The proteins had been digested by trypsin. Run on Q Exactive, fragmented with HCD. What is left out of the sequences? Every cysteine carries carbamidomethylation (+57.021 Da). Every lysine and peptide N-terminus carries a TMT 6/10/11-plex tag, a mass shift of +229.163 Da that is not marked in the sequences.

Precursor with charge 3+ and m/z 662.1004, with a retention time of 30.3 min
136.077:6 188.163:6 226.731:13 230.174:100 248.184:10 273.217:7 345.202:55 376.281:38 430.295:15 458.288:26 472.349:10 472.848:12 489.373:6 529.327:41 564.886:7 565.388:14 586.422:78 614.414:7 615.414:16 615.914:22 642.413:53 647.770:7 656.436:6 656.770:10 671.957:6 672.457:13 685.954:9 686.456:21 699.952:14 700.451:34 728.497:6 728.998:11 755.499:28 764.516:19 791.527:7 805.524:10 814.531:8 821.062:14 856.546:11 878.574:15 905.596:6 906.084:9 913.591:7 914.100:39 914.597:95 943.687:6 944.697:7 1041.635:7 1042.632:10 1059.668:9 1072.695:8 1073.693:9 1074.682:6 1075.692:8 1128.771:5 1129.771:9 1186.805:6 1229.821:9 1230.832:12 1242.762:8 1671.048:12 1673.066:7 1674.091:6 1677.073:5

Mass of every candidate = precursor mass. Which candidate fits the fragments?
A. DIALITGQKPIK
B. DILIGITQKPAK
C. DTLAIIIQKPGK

Answer: A
Counting the matched b and y ions gives 19 for A, 3 for B and 5 for C.

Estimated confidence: confident
Ions assigned:
y1: 376.281
y2: 489.373
y3: 586.422
y4: 943.687
y4^2+: 472.349
y6: 1128.771
y6^2+: 564.886
y7: 1229.821
y7^2+: 615.414
y8^2+: 671.957
y9^2+: 728.497
b1: 345.202
b2: 458.288
b3: 529.327
b4: 642.413
b5: 755.499
b6: 856.546
b8: 1041.635
b9^2+: 699.952
a2: 430.295
a4: 614.414
precursor-NH3^3+: 656.436
cleaved tag: 230.174
y7^2+ M+1: 615.914
precursor-NH3^3+ M+1: 656.770
y9^2+ M+1: 728.998
y4 M+1: 944.697
y7 M+1: 1230.832